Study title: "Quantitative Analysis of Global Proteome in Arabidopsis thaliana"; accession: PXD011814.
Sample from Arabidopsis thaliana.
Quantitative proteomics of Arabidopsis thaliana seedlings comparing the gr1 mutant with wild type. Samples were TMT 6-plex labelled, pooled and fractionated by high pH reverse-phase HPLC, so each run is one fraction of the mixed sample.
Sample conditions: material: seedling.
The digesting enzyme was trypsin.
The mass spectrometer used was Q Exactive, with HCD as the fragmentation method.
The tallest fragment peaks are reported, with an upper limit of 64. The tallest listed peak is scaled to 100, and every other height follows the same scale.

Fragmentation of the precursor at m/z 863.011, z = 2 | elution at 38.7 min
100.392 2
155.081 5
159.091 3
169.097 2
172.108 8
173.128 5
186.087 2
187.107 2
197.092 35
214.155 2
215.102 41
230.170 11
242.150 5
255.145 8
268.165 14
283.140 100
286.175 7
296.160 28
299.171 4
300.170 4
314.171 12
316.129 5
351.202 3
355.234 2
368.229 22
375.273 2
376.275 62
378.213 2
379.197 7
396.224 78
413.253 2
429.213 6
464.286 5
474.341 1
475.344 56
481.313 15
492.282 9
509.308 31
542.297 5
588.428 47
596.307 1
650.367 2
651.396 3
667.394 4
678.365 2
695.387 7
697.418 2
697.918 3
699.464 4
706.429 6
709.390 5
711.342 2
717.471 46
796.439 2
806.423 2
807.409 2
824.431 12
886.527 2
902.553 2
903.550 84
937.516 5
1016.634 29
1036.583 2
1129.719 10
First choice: (+42.01)-ATVPGQLIWEIVK(+229.16), probability 0.99
Modified residues: acetylation on the N-terminus and a TMT 6/10/11-plex tag on K13
Calculated mass: 1724.0075 Da
Bonds covered: 9 of 12
Measured neutral mass: 1724.007 Da
Order not shown by the fragments: A1-T2, P4-Q6
Annotated peaks: 155.081 [internal-PG], 159.091 [Imm-W], 186.087 [internal-GQ], 187.107 [a2+], 197.092 [b2-H2O+], 214.155 [internal-QL-CO], 215.102 [b2+], 230.170 [tag ion], 242.150 [internal-QL], 283.140 [internal-PGQ], 286.175 [a3+], 296.160 [b3-H2O+], 299.171 [internal-GQL], 300.170 [internal-IW], 314.171 [b3+], 316.129 [internal-WE], 355.234 [internal-QLI], 376.275 [y1+], 396.224 [internal-PGQL], 413.253 [internal-LIW], 429.213 [internal-IWE], 475.344 [y2+], 509.308 [internal-PGQLI], 542.297 [internal-LIWE], 588.428 [y3+], 596.307 [b6+], 695.387 [internal-PGQLIW], 697.418 [y10-H2O++], 697.918 [y10-NH3++], 699.464 [y4-H2O+], 706.429 [y10++], 709.390 [b7+], 717.471 [y4+], 886.527 [y5-NH3+], 903.550 [y5+], 1016.634 [y6+], 1129.719 [y7+]